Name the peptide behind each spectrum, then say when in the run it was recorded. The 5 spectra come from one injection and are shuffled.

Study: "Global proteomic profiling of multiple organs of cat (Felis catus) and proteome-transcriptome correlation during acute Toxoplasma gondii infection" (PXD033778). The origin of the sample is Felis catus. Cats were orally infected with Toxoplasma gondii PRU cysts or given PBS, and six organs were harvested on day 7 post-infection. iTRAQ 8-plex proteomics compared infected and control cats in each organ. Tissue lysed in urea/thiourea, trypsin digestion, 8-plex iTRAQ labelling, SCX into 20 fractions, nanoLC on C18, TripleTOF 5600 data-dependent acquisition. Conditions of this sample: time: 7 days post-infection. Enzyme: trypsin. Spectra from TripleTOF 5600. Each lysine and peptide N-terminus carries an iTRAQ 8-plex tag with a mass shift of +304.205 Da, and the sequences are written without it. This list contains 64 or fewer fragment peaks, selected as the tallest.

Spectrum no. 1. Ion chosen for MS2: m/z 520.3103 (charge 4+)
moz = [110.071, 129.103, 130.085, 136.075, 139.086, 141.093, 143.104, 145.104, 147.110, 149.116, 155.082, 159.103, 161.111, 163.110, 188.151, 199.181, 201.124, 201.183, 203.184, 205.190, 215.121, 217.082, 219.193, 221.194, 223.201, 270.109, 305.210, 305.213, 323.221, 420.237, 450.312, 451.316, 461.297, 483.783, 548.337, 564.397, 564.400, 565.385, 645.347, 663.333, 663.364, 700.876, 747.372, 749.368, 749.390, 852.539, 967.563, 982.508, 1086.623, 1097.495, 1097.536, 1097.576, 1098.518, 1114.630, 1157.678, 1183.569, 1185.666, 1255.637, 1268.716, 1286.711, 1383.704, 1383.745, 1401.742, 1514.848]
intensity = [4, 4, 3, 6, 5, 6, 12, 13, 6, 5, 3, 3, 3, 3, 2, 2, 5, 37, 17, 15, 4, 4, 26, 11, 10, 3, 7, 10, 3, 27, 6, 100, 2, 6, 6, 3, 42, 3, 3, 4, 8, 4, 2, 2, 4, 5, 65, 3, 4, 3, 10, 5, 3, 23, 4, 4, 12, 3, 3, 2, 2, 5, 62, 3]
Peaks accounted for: [(451.316, "y1+"), (967.563, "b3+"), (1401.742, "b7+"), (564.400, "y2+"), (420.237, "b1+"), (1114.630, "b4+"), (1185.666, "b5+"), (305.210, "whole tag"), (852.539, "b2+"), (1157.678, "a5+"), (217.082, "TD internal"), (1286.711, "b6+")]
Top hit: DKDFATDIIK
ID confidence: 99%
tR = 25.5 min

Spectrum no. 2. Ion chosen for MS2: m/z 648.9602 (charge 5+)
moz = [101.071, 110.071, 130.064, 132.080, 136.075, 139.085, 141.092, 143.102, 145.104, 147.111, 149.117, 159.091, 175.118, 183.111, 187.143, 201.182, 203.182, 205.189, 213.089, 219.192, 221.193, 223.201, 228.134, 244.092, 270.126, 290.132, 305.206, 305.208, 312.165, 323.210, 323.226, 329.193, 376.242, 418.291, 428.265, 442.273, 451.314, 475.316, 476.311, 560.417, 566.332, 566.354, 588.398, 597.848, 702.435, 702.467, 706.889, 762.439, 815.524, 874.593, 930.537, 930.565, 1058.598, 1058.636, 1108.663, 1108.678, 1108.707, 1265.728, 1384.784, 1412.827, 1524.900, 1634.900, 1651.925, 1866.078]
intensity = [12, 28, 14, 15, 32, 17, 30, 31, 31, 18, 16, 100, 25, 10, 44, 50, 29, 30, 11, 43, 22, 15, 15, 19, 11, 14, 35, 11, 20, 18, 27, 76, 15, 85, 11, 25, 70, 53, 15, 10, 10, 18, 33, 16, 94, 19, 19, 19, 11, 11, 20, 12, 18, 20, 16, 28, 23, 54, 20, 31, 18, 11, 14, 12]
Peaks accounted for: [(159.091, "imm. W"), (702.435, "b4+"), (418.291, "b1+"), (329.193, "y3+"), (475.316, "b2+"), (588.398, "b3+"), (110.071, "imm. H"), (1108.678, "y7+"), (442.273, "y4+"), (175.118, "y1+"), (312.165, "y3-NH3+"), (762.439, "y11++"), (244.092, "DQ internal"), (1058.598, "b7+"), (228.134, "LN internal"), (1651.925, "y12+"), (101.071, "imm. Q"), (1866.078, "y14+"), (930.565, "b6+"), (815.524, "b5+"), (874.593, "y5+"), (1634.900, "y12-NH3+"), (560.417, "a3+")]
Top hit: LGLNLDQWMTIQSAEQPHKIPGR
ID confidence: 99%
tR = 35.6 min

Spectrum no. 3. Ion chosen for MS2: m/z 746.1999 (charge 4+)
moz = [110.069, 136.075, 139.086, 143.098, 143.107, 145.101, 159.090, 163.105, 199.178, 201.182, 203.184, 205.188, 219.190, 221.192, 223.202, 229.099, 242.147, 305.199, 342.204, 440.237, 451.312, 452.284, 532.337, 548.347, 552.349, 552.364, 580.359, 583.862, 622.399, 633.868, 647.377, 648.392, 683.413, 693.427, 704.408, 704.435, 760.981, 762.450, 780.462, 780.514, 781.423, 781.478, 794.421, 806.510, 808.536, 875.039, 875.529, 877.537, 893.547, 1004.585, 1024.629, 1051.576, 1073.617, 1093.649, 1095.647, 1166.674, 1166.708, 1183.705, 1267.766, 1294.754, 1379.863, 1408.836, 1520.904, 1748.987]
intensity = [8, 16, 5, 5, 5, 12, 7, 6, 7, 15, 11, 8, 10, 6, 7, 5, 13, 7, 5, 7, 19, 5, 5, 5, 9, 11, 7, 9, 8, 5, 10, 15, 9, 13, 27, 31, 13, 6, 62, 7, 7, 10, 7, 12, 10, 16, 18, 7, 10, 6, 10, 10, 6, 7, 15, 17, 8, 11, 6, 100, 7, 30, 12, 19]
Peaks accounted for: [(1294.754, "b7+"), (780.462, "y4+"), (704.435, "b8++"), (451.312, "y1+"), (875.529, "y5-H2O+"), (875.039, "b11++"), (1095.647, "b5+"), (760.981, "b9++"), (1520.904, "b9+"), (552.364, "y2+"), (1024.629, "b4+"), (808.536, "b2+"), (893.547, "y5+"), (683.413, "y3+"), (583.862, "b6++"), (1166.708, "b6+"), (762.450, "y4-H2O+"), (1004.585, "y6-NH3+"), (229.099, "PM internal"), (342.204, "y3++")]
Top hit: KASEAAQIIIDVLQLPMTK
ID confidence: 99%
tR = 46.6 min

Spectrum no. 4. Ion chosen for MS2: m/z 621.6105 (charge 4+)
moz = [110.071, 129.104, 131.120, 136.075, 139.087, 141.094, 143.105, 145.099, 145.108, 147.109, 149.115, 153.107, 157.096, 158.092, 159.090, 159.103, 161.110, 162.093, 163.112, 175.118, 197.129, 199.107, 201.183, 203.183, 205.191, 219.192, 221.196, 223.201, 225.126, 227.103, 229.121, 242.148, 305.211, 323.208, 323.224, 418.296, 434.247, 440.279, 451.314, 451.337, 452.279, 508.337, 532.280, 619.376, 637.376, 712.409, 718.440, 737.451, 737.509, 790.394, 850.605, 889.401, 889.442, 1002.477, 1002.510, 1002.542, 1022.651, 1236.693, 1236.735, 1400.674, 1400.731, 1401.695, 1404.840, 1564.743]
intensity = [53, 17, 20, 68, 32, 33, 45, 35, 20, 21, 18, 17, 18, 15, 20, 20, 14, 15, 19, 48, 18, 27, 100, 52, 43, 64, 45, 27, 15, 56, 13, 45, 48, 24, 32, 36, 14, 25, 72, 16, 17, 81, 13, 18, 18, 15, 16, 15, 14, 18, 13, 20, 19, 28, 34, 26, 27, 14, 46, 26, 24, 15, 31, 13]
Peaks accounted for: [(508.337, "y2+"), (451.314, "y1+"), (305.211, "whole tag"), (1236.735, "b6+"), (418.296, "b1+"), (1404.840, "b8-H2O+"), (1022.651, "b4+"), (637.376, "y3+"), (619.376, "y3-H2O+"), (718.440, "y4-H2O+"), (850.605, "b2+")]
Top hit: IKGDVDVSVPEVEGK
ID confidence: 90%
tR = 26.5 min

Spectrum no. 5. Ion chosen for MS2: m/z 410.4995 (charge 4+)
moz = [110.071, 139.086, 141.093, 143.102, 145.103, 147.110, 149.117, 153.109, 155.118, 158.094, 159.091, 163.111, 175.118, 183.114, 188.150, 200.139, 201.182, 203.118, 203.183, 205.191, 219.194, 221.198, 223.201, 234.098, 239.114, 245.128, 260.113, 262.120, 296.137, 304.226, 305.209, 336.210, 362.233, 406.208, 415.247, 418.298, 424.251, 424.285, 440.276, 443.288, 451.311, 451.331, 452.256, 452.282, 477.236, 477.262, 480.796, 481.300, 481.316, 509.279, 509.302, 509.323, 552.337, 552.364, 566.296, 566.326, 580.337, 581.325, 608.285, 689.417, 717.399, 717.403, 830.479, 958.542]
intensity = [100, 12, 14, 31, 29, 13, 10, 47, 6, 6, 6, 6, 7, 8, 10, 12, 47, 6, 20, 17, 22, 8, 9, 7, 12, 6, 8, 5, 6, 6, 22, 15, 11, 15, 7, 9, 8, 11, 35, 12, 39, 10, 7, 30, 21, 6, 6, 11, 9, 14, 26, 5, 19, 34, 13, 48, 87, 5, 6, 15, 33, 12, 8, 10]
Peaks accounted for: [(110.071, "imm. H"), (566.326, "b2+"), (451.311, "y1+"), (552.364, "y2+"), (452.282, "b1+"), (336.210, "y3-H2O++"), (689.417, "y3+"), (424.285, "a1+"), (830.479, "y5-NH3+"), (424.251, "y5++"), (415.247, "y5-H2O++"), (480.796, "y6++"), (296.137, "GTH internal")]
Top hit: FNILGTHTK
ID confidence: 99%
tR = 26.2 min